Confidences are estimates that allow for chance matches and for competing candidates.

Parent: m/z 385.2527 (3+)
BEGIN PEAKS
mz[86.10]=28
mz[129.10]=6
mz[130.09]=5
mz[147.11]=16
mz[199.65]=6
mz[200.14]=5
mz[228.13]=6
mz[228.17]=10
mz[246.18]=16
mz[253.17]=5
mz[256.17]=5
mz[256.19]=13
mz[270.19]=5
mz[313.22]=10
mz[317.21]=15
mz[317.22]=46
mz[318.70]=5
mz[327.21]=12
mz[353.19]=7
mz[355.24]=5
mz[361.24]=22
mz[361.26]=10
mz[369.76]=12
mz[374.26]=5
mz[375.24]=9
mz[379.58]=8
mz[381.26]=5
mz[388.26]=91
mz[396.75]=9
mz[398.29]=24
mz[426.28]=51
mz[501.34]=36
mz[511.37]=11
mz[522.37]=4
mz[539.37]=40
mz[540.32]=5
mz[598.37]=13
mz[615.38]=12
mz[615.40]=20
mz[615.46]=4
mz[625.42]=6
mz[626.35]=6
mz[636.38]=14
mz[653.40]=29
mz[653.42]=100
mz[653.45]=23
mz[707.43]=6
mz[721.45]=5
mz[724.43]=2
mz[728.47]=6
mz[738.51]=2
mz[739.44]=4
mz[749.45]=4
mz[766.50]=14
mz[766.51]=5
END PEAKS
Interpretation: LRGVLNIAAVK
Estimated confidence: 99%
Modified residues: none; Explained intensity: 71%; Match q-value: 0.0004; Protein: Chaperonin GroEL (groEL, P42383); Protein positions: 266-276; Species: Helicobacter pylori; Observed mass: 1152.736 Da; Order taken from the database: L1-R2
Ions assigned:
147.11 → y1
246.18 → y2
317.22 → y3
388.26 → y4
501.34 → y5
615.38 → y6
728.47 → y7
270.19 → b2
327.21 → b3
426.28 → b4
539.37 → b5
653.42 → b6
766.50 → b7
129.10 → y1-18
130.09 → y1-17
228.17 → y2-18
598.37 → y6-17
253.17 → b2-17
636.38 → b6-17
318.70 → b6-17^2
749.45 → b7-17
375.24 → b7-17^2
398.29 → a4
511.37 → a5
625.42 → a6
379.58 → p-17^3
355.24 → int IAAV
86.10 → imm L/I

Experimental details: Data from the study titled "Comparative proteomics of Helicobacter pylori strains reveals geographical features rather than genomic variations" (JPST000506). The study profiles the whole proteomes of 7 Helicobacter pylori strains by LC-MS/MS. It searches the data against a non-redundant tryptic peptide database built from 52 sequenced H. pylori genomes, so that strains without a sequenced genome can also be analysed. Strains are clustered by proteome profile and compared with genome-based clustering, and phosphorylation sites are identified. Sample conditions: organism: Helicobacter pylori. The peptides result from digestion with trypsin.